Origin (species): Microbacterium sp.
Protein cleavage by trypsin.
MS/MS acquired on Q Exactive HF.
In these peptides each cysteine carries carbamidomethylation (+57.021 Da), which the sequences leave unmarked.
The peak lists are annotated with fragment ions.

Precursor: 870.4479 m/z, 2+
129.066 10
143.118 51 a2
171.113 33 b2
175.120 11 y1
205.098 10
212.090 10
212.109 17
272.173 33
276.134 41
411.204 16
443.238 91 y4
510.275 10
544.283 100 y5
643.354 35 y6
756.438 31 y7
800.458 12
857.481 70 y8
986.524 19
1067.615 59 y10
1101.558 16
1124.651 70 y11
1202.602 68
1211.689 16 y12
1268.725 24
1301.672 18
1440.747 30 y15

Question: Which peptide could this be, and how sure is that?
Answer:
* GIEGDGSGPITLVTPNGR (0.99)
Likely co-fragmented peptide: FGAYVTDGETNVTIPR, 2+, precursor 870.43. Ions: b2 205.098, y2 272.173, b3 276.134, y7 800.458, y9 986.524, y10 1101.558, y11 1202.602, y12 1301.672